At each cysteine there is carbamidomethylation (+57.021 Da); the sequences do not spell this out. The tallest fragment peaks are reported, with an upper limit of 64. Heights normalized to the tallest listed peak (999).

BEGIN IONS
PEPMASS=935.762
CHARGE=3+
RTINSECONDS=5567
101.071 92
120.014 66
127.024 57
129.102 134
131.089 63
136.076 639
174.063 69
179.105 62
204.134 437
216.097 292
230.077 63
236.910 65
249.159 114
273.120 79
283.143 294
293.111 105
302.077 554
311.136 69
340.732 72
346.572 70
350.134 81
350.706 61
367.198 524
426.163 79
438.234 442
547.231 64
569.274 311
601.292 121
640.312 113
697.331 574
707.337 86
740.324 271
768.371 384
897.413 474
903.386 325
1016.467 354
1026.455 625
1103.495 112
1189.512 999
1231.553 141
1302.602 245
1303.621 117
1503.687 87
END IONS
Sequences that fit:
- YFDKDAYLSQSGQLYEEAGAMAYGK (high, 99%)
Modifications: none
Monoisotopic mass: 2804.2640 Da
Share of listed intensity explained: 82%
Bond coverage: 18 of 24
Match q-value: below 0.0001
Stretches of unproven order: Y1-F2, K4-A6, S11-Q13, G24-K25
Assigned peaks:
y2 +GK	204.134
y3 +Y	367.198
y4 +A	438.234
y5 +M	569.274
y6 +A	640.312
y7 +G	697.331
y8 +A	768.371
y9 +E	897.413
y10 +E	1026.455
y11 +Y	1189.512
y12 +L	1302.602
b2 +YF	311.136
b3 +D	426.163
b6 +KDA	740.324
b7 +Y	903.386
b8 +L	1016.467
b9 +S	1103.495
b10 +Q	1231.553
y1-H2O	129.102
a2	283.143
internal-SQ	216.097
internal-QSG	273.120
internal-YE	293.111
internal-DAY	350.134
imm(Q)	101.071
imm(Y)	136.076

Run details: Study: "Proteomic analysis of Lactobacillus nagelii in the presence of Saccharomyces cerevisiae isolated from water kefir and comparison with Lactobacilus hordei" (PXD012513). Experimental condition: organism: Liquorilactobacillus hordei; strain: TMW 1.1822; material: whole culture cells; treatment: none (single culture); time: 10 hour; medium: water kefir medium. Protease for the digest: trypsin. The measurements used Q Exactive HF as the mass spectrometer and HCD for fragmentation.